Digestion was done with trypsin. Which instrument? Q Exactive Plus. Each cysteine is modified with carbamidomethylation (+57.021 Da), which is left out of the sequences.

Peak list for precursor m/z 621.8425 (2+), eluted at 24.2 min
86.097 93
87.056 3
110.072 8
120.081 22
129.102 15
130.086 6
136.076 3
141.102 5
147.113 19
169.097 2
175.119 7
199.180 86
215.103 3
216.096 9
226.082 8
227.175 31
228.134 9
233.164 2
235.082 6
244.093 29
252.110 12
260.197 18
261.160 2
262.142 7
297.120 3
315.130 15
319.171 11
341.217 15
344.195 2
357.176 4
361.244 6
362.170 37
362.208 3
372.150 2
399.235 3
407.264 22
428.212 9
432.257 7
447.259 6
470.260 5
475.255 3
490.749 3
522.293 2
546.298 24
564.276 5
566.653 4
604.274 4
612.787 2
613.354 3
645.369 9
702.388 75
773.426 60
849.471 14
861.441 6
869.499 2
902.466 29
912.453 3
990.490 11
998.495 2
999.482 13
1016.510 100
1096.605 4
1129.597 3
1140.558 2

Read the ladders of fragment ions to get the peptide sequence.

The precursor at m/z 621.8425, charge 2+, has a neutral mass of 1241.670 Da.

From a start of water plus a proton (19.018), the y ions read from the C-terminal end:
y1 175.119: +156.101 = R
y3 319.171: +144.052 = a gap that may be G + S (this step gives no order)
y4 432.257: +113.086 = L/I
y5 546.298: +114.041 = N
y6 645.369: +99.071 = V
y7 702.388: +57.019 = G
y8 773.426: +71.038 = A
y9 902.466: +129.040 = E
y10 1016.510: +114.044 = N
y11 1129.597: +113.087 = L/I
Going from the last y ion to the whole peptide (MH+): 113.08 = L/I

b series from the N-terminal end, starting value H+ (1.007):
b2 227.175: +226.168 = perhaps L/I + L/I
b3 341.217: +114.042 = N
b4 470.260: +129.043 = E

Partial sequence: LLNEAGVNL(144.052 Da)R. Read L as L or I.

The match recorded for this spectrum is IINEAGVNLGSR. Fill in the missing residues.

GS weighs 144.053, for the gap of 144.052.
Peptide mass: 1241.673 Da (calculated).

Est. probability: 0.99
Peak labels:
86.097: L/I immonium
87.056: N immonium
175.119: y(1)
199.180: a(2)
216.096: internal-NE-CO
226.082: internal-NE-H2O
227.175: b(2)
228.134: internal-IN
244.093: internal-NE
297.120: internal-NEA-H2O
315.130: internal-NEA
319.171: y(3)
341.217: b(3)
357.176: internal-INE
372.150: internal-NEAG
428.212: internal-INEA
432.257: y(4)
470.260: b(4)
546.298: y(5)
645.369: y(6)
702.388: y(7)
773.426: y(8)
902.466: y(9)
998.495: y(10)-H2O
999.482: y(10)-NH3
1016.510: y(10)
1129.597: y(11)